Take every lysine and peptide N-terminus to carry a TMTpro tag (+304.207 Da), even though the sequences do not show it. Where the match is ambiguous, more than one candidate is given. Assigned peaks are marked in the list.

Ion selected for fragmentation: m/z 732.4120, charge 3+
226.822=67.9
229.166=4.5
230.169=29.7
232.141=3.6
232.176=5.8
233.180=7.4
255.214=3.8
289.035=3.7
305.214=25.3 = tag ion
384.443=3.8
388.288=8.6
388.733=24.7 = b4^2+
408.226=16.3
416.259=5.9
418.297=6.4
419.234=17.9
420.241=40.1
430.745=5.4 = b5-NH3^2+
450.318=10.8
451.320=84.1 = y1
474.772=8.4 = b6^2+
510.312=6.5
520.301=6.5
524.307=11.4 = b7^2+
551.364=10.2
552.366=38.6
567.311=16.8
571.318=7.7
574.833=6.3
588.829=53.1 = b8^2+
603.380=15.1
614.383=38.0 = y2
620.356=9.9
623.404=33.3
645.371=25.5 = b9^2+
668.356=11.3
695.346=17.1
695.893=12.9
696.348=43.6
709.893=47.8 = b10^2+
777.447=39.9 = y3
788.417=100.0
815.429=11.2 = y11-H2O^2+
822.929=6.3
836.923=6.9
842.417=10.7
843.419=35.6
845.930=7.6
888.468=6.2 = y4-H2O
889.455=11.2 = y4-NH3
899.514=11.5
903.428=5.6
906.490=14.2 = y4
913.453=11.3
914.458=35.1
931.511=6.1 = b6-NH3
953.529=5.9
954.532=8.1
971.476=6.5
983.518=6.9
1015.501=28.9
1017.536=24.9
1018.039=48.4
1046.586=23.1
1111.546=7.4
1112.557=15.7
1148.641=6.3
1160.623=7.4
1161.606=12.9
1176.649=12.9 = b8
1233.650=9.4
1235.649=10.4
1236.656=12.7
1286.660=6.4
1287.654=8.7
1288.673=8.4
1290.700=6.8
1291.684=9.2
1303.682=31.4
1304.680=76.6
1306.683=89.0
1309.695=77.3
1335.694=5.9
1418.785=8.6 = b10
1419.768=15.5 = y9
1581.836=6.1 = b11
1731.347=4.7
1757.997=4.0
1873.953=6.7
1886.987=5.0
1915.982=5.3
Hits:
  SRIDTAVELEYYK: 0.99
Mods: only the fixed ones
Formula: C87[13C]14H161N19[15N]4O30
Monoisotopic mass: 2194.2131 Da
Mass error: +0.5 ppm
Bonds covered: 8 of 12
Protein match: Aconitate hydratase (acnA, Q6MIH9)
Location: 869-881
Order not shown by the fragments: S1-D4, T5-A6

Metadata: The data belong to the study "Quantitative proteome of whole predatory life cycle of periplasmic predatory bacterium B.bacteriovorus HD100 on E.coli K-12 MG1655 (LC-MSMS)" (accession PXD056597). The sample analysed here came from Bdellovibrio bacteriovorus HD100. The protease here was trypsin. These spectra were measured on Orbitrap Fusion Lumos.